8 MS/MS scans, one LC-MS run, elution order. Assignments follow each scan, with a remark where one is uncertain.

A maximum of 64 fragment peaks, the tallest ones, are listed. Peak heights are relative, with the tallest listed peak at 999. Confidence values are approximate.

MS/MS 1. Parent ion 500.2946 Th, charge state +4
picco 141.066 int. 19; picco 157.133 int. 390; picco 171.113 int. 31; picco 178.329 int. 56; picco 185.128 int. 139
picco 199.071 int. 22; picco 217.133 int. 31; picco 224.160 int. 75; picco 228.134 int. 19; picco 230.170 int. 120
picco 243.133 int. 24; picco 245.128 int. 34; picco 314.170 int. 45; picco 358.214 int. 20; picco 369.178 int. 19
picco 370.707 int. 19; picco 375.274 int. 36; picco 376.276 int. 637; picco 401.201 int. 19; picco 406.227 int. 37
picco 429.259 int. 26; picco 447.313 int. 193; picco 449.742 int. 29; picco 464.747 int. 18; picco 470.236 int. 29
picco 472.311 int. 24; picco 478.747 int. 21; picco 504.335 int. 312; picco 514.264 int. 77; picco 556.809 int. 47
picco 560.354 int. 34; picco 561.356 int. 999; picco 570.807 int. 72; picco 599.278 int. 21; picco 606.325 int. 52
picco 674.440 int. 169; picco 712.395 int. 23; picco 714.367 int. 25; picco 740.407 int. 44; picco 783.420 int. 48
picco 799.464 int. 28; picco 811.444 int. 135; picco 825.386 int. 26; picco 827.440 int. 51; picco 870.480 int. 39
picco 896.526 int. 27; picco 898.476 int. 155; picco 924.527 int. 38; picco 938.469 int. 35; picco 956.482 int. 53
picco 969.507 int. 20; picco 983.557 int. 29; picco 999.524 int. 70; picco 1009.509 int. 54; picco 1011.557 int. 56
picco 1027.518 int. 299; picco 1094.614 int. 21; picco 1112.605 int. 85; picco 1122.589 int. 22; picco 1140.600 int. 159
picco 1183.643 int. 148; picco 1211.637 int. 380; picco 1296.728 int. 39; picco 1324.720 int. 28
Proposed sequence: ALESPERPFLAILGGAK(tmt), almost certain
Error: -1.0 ppm | Intensity explained: 80% | Bond coverage: 11 of 16
Assignments: y1 = 376.276, y2 = 447.313, y2²⁺ = 224.160, y3 = 504.335, y4 = 561.356, y5 = 674.440, b2 = 185.128, b3 = 314.170, b4 = 401.201, b9 = 1027.518, b9²⁺ = 514.264, b10 = 1140.600, b10²⁺ = 570.807, b11 = 1211.637, b11²⁺ = 606.325, b12 = 1324.720, b9-H2O = 1009.509, b10-H2O = 1122.589, a2 = 157.133, a9 = 999.524, a10 = 1112.605, a11 = 1183.643, a12 = 1296.728, internal-LG = 171.113, internal-PF-CO = 217.133, internal-LGG = 228.134, internal-LE = 243.133, internal-PF = 245.128, internal-PFL = 358.214, internal-SPER = 470.236, internal-PERPFL = 740.407, whole tag = 230.170

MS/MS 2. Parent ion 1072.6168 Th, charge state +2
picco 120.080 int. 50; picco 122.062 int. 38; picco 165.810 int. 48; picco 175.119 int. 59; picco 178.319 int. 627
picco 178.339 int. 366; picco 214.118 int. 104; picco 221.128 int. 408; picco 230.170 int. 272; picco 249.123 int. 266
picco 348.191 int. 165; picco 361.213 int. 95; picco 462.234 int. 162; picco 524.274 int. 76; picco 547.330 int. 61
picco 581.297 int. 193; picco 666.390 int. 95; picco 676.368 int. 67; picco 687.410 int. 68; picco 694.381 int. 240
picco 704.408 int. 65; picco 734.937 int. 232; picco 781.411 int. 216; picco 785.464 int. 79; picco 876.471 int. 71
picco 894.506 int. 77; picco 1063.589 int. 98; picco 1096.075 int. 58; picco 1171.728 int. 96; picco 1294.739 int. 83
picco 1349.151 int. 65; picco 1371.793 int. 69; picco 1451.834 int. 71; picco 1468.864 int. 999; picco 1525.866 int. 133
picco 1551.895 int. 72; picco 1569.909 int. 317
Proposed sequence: TFVNITPAEVGVLVGK(tmt)DR, highly likely
Error: -0.6 ppm | Intensity explained: 55% | Bond coverage: 7 of 17
Assignments: y1 = 175.119, y9 = 1171.728, y12 = 1468.864, y12²⁺ = 734.937, y13 = 1569.909, y13²⁺ = 785.464, b2 = 249.123, b3 = 348.191, b4 = 462.234, b6 = 676.368, y12-NH3 = 1451.834, y13-H2O = 1551.895, a2 = 221.128, internal-VN = 214.118, Imm-F = 120.080, whole tag = 230.170

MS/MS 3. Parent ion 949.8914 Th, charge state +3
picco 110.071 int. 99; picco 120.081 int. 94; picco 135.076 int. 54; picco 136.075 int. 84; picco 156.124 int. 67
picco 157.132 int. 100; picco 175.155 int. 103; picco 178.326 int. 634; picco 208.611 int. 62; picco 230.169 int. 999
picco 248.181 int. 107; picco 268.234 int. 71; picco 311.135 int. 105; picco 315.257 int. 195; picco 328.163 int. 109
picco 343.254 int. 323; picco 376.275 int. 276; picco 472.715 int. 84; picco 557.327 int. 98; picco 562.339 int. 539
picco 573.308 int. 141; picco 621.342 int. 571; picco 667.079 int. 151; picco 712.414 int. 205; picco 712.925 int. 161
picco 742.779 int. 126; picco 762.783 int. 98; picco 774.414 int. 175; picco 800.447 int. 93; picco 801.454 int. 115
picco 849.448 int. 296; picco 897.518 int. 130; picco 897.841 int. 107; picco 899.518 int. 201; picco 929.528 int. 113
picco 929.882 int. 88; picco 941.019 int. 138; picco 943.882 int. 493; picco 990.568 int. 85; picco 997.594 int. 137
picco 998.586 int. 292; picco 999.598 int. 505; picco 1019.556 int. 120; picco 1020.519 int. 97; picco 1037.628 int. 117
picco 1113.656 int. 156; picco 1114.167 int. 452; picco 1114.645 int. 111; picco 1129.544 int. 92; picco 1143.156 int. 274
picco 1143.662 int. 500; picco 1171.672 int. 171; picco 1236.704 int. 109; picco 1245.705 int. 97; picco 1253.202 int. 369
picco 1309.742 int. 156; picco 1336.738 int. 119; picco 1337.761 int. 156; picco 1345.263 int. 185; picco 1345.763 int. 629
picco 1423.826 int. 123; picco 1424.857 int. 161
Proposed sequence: (tmt)-LYDIDVAK(tmt)VNTLIRPDGEK(tmt) with an M+1 precursor, highly likely
Intensity explained: 50% | Bond coverage: 8 of 18
Assignments: y1 = 376.275, y3 = 562.339, y5 = 774.414, y14²⁺ = 999.598, y16²⁺ = 1113.656, y16³⁺ = 742.779, b1 = 343.254, b3 = 621.342, b5 = 849.448, b7 = 1019.556, b16²⁺ = 1143.156, b17²⁺ = 1171.672, a1 = 315.257, prec-NH3³⁺ = 943.882, prec²⁺ = 1423.826, Imm-Y = 136.075, whole tag = 230.169, y16²⁺+i = 1114.167, b16²⁺+i = 1143.662

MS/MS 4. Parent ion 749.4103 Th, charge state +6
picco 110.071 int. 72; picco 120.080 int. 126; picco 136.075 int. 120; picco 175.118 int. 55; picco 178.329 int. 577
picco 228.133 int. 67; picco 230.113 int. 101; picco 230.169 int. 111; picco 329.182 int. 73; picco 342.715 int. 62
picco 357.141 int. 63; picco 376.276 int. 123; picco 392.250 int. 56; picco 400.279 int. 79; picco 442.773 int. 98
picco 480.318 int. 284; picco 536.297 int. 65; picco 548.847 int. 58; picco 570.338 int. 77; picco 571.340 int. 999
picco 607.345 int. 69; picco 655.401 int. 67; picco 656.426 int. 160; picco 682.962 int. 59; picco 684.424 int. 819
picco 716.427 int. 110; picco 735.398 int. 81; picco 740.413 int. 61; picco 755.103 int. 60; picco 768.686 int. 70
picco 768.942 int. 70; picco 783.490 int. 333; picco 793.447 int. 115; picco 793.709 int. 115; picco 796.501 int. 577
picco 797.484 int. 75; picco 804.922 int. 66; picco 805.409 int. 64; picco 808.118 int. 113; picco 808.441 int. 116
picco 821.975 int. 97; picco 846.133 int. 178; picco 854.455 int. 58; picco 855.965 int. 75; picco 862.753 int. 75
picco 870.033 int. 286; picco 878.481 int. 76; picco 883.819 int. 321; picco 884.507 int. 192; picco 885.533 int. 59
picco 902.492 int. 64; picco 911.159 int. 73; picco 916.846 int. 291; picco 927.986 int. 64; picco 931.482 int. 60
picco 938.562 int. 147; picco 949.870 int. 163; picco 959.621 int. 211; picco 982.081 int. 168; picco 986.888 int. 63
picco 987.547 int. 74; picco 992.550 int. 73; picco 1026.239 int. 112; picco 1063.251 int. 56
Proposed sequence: (tmt)-AVGNIVTGTDEQTQVVLNC(cam)DALSHFPALLTHPK(tmt)EK(tmt) with an M+1 precursor, highly likely
Intensity explained: 65% | Bond coverage: 19 of 34
Assignments: y1 = 376.276, y4 = 959.621, y4²⁺ = 480.318, y5²⁺ = 548.847, y10²⁺ = 796.501, y11²⁺ = 870.033, y12²⁺ = 938.562, y13²⁺ = 982.081, y15³⁺ = 716.427, y17³⁺ = 808.118, y18³⁺ = 846.133, y19³⁺ = 883.819, y20³⁺ = 916.846, y21³⁺ = 949.870, y22³⁺ = 992.550, y23³⁺ = 1026.239, b2 = 400.279, b4 = 571.340, b5 = 684.424, b6 = 783.490, a5 = 656.426, internal-NI = 228.133, internal-QT = 230.113, internal-TQV = 329.182, Imm-H = 110.071, Imm-F = 120.080, whole tag = 230.169

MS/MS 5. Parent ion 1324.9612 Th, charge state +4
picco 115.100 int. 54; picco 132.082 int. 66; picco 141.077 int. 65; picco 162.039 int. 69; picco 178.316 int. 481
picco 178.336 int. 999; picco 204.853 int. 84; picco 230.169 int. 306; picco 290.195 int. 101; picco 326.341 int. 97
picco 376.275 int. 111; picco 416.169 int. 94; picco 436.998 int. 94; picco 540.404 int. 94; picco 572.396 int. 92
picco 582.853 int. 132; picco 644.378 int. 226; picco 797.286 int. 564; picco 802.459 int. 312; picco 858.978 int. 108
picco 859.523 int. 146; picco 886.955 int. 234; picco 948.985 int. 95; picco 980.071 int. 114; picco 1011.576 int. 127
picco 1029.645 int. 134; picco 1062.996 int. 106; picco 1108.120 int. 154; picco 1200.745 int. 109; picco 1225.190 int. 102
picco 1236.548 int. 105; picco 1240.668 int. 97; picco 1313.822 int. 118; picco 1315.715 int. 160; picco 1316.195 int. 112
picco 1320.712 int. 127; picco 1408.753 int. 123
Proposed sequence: (tmt)-SIVDYK(tmt)PNLDLLEQQHQLIQEALIFDNK(tmt)HTNYTMEHIR with an M+2 precursor, about even
Assignments: y12²⁺ = 886.955, b4 = 644.378, b6²⁺ = 582.853, b10²⁺ = 802.459, b13²⁺ = 980.071, b15²⁺ = 1108.120, b17²⁺ = 1240.668, whole tag = 230.169

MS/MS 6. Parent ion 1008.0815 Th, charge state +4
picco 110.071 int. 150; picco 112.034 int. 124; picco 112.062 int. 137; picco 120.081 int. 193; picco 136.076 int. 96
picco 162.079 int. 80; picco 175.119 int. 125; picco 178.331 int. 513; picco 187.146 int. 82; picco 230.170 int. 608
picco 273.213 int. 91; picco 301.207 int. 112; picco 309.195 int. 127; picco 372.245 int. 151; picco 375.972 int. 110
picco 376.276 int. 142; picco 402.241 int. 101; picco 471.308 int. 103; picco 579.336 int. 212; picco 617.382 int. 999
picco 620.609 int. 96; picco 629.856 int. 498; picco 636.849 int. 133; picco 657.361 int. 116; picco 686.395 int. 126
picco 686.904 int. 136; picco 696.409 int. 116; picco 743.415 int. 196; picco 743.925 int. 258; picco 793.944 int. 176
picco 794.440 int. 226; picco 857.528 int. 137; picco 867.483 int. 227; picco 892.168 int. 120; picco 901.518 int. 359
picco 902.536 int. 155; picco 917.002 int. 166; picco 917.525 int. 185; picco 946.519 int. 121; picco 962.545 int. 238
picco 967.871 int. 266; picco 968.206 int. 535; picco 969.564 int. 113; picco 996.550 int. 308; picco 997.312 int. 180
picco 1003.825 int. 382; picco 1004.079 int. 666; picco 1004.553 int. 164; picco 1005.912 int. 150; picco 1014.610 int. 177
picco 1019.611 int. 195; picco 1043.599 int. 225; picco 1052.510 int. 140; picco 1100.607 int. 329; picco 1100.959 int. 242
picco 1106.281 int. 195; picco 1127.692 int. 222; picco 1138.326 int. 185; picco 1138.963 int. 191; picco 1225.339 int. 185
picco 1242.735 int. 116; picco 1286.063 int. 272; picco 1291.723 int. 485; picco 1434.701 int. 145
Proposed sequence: (tmt)-AAVGEEK(tmt)DINTFVGTPVEK(tmt)LDLLGNLPGSK(tmt) with an M+1 precursor, almost certain
Intensity explained: 44% | Bond coverage: 17 of 29
Assignments: y1 = 376.276, y4 = 617.382, y4²⁺ = 309.195, y7 = 901.518, y8 = 1014.610, y9 = 1127.692, y10 = 1242.735, y15²⁺ = 1019.611, y23³⁺ = 962.545, b1 = 301.207, b2 = 372.245, b3 = 471.308, b8²⁺ = 629.856, b9²⁺ = 686.395, b10²⁺ = 743.415, b11²⁺ = 793.944, b12²⁺ = 867.483, b13²⁺ = 917.002, b21³⁺ = 967.871, a1 = 273.213, Imm-F = 120.081, whole tag = 230.170, b11²⁺+i = 794.440, b21³⁺+i = 968.206

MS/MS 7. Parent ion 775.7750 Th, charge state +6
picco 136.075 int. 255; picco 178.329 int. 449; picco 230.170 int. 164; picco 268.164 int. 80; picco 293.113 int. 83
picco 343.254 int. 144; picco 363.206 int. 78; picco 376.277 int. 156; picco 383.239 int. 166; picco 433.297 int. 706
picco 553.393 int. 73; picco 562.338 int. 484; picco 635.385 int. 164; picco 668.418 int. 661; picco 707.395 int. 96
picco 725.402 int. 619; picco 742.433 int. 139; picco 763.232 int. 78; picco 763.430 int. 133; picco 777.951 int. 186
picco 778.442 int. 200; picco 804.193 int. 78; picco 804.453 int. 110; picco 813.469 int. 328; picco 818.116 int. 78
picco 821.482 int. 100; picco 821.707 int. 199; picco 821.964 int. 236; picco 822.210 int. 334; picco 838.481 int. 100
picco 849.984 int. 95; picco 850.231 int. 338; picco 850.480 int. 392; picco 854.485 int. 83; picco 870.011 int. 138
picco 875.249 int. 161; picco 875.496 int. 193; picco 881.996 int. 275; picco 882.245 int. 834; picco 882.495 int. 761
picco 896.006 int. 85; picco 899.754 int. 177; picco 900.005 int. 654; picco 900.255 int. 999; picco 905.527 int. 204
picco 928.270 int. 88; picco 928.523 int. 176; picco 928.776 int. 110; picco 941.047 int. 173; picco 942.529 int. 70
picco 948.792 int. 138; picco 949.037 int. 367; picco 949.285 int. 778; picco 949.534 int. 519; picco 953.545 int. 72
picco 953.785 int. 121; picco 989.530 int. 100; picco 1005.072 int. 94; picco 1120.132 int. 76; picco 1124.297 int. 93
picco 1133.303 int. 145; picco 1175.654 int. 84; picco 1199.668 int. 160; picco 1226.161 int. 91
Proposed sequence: (tmt)-TTDLLTDWEK(tmt)TK(tmt)PVTGNLRPEEALQALTIYEGK(tmt) with an M+2 precursor, highly likely
Intensity explained: 25% | Bond coverage: 8 of 32
Assignments: y1 = 376.277, y2 = 433.297, y3 = 562.338, y4 = 725.402, y4²⁺ = 363.206, y5 = 838.481, b7 = 989.530, b11²⁺ = 881.996, b25³⁺ = 1175.654, y4-H2O = 707.395, Imm-Y = 136.075, whole tag = 230.170, b11²⁺+i = 882.495

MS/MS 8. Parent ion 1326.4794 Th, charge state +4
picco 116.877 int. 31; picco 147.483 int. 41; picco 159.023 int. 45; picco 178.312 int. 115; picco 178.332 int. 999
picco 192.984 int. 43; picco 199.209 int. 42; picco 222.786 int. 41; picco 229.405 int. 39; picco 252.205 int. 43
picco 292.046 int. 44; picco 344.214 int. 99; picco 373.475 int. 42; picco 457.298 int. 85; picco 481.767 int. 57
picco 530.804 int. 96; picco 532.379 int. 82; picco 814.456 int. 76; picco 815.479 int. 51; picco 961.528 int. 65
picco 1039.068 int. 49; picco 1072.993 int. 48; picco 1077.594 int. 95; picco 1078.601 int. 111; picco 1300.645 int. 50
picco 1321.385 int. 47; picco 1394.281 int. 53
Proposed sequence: (tmt)-NIPPYFVALVPQEEELDDQK(tmt)IQVTPPGFQLVFLPFADDK(tmt)R with an M+2 precursor, about even
Assignments: y2 = 532.379, y7 = 1077.594, b1 = 344.214, b2 = 457.298, b6 = 961.528, y6-H2O²⁺ = 481.767, y7+i = 1078.601

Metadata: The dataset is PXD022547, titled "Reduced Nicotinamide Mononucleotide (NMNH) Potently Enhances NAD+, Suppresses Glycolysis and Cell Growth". The sample material stems from Homo sapiens. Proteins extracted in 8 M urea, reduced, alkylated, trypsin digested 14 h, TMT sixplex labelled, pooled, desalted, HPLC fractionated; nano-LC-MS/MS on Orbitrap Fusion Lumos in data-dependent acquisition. The proteins underwent trypsin digestion. Instrument and fragmentation method: Orbitrap Fusion Lumos, HCD.